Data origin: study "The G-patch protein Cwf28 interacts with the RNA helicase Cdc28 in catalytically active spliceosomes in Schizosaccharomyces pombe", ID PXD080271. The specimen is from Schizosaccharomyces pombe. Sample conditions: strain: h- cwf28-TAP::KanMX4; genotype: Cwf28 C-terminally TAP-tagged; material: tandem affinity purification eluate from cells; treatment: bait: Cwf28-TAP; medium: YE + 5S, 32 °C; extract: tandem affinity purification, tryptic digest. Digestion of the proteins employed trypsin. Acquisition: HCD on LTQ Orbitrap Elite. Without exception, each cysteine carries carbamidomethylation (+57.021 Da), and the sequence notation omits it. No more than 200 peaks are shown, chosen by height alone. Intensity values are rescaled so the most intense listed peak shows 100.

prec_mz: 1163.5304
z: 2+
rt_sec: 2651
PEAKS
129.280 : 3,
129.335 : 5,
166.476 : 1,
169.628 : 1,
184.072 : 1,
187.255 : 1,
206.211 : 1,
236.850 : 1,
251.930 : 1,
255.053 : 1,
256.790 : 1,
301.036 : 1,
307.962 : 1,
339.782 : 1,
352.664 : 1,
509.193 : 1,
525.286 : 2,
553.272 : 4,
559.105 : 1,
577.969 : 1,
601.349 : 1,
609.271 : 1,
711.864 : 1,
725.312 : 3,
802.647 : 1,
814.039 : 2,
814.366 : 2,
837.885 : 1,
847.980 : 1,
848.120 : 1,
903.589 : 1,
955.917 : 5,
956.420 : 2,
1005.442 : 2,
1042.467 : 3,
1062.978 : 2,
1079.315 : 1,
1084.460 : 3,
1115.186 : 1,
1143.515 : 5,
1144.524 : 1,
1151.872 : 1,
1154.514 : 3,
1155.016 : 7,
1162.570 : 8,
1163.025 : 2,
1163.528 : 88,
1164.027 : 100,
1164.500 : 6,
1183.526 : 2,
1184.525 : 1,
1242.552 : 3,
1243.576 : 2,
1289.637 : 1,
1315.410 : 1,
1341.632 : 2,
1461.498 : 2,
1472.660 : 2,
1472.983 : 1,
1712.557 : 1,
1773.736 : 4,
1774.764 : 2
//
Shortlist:
- TTNVHGDEMVVTTTSAYENEK: probable, 90%
Mods: none
Precursor mass error: +1.4 ppm
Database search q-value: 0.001
Measured neutral mass: 2325.046 Da
Matched peaks: {"553.272": "b5", "725.312": "b7", "814.366": "b16-NH3++", "955.917": "y17++", "956.420": "y17++ iso1", "1005.442": "y18++", "1042.467": "y9", "1084.460": "b10", "1143.515": "y10", "1144.524": "y10 iso1", "1154.514": "parent-H2O++", "1155.016": "parent-NH3++", "1183.526": "b11", "1184.525": "b11 iso1", "1242.552": "y11", "1341.632": "y12", "1472.660": "y13", "1773.736": "y16"}